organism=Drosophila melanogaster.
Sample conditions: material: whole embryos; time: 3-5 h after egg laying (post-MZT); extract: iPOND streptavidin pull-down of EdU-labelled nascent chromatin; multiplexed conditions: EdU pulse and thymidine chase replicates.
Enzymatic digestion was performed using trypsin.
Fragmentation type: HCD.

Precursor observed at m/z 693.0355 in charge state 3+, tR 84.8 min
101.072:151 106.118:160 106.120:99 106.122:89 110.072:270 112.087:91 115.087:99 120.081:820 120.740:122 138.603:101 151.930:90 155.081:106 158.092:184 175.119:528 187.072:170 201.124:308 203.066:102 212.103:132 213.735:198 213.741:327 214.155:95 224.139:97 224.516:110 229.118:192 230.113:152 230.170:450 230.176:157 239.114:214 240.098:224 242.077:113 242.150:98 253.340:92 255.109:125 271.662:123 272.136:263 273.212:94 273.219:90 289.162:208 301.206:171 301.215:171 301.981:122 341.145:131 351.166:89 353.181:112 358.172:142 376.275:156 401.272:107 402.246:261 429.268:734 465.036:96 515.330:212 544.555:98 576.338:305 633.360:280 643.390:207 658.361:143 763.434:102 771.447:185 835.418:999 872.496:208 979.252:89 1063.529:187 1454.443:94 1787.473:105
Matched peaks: 175.12 [y1 +R], 289.16 [y2 +N], 402.25 [y3 +L], 515.33 [y4 +L], 643.39 [y5 +Q], 771.45 [y6 +Q], 872.50 [y7 +T], 301.21 [b1 +(tmt)-A], 429.27 [b2 +Q], 576.34 [b3 +F], 633.36 [b4 +G], 835.42 [b6 +SD], 1063.53 [b8 +LD], 158.09 [y1-NH3], 272.14 [y2-NH3], 273.21 [a1], 401.27 [a2], 187.07 [internal DA], 201.12 [internal DL-CO], 203.07 [internal SD], 212.10 [internal TQ-H2O], 214.16 [internal QL-CO], 229.12 [internal DL], 230.11 [internal TQ], 242.15 [internal QL], 358.17 [internal TQQ], 101.07 [immonium Q], 112.09 [immonium R-NH3], 120.08 [immonium F], 230.17 [whole tag]
Peptide call: (tmt)-AQFGSDLDAATQQLLNR (prob. 99%)
Chemical formula: C86[13C]4H146N25[15N]O30
Theoretical neutral mass: 2076.0803 Da
Precursor mass error: +2.1 ppm
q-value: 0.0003
Protein match: ATP synthase subunit alpha, mitochondrial (blw, P35381)
Residues: 446-462
Protein's organism: Drosophila melanogaster
Observed mass: 2076.085 Da
Residues the ladder does not order: S5-D6, L7-D8